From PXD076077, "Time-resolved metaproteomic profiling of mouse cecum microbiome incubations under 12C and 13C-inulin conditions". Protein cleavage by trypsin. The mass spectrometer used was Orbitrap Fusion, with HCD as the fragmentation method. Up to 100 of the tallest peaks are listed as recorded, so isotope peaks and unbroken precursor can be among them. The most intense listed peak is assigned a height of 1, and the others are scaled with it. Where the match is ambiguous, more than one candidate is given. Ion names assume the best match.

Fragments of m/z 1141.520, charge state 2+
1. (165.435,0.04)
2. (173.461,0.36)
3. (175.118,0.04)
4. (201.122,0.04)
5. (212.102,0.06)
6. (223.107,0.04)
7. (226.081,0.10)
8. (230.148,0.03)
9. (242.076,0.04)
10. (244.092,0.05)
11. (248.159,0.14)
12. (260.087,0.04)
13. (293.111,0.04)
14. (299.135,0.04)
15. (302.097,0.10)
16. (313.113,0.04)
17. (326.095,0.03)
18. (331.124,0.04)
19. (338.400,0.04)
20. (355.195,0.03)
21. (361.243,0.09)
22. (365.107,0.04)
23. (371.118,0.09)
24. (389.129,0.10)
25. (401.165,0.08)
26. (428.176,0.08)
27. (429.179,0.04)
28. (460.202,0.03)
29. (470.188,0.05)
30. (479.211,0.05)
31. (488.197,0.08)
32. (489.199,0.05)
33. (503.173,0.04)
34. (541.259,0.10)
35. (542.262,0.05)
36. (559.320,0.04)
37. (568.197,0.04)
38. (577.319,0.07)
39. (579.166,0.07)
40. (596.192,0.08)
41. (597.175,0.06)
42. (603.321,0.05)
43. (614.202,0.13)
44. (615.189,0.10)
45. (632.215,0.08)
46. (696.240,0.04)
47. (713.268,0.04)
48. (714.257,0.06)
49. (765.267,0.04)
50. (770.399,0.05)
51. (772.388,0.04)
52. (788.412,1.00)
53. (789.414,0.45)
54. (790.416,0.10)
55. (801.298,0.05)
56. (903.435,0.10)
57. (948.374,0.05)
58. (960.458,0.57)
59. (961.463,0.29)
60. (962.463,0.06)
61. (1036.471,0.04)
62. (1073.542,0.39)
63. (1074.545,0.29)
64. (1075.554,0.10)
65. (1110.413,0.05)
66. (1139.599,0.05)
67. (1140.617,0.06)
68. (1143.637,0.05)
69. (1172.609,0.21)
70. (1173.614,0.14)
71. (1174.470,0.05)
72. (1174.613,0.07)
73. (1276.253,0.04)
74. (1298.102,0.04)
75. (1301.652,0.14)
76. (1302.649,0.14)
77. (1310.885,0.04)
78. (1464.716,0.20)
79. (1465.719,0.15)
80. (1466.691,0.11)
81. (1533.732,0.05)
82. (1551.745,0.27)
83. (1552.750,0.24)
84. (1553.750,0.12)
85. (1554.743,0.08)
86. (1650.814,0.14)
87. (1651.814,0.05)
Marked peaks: 212.102: internal PN | 226.081: b2-H2O | 230.148: y2-H2O | 242.076: internal SN[Deamidated]G-H2O | 244.092: b2 | 248.159: y2 | 260.087: internal SN[Deamidated]G | 293.111: internal YE | 299.135: internal PNS | 302.097: internal N[Deamidated]GE | 313.113: b3-H2O | 331.124: b3 | 361.243: y3 | 389.129: internal SN[Deamidated]GE | 401.165: internal N[Deamidated]GEV | 428.176: internal PNSE | 429.179: internal PNSE 13C | 479.211: internal EVSY | 503.173: b5 | 541.259: internal PNSEI | 542.262: internal PNSEI 13C | 577.319: y5 | 614.202: b6-H2O | 615.189: b6-NH3 | 632.215: b6 | 713.268: b7-H2O | 714.257: b7-NH3 | 770.399: y7-H2O | 788.412: y7 | 789.414: y7 13C | 790.416: y7 13C2 | 903.435: y8 | 960.458: y9 | 961.463: y9 13C | 962.463: y9 13C2 | 1073.542: y10 | 1074.545: y10 13C | 1075.554: y10 13C2 | 1110.413: b10 | 1172.609: y11 | 1173.614: y11 13C | 1174.613: y11 13C2 | 1301.652: y12 | 1302.649: y12 13C | 1464.716: y13 | 1465.719: y13 13C | 1533.732: y14-H2O | 1551.745: y14 | 1552.750: y14 13C | 1553.750: y14 13C2 | 1554.743: y14 13C3 | 1650.814: y15 | 1651.814: y15 13C
Rank 1: ENSN[Deamidated]GEVSYEVLGDPNSEITK
Confidence: 98%
Other contenders: none in contention
Modified residues: deamidation on N4
Share of listed intensity explained: 78%
Bonds covered: 15 of 20
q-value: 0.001
Neutral mass: 2281.025 Da
Stretches of unproven order: E1-N2, N4-G5, P15-N16, S17-E18, T20-K21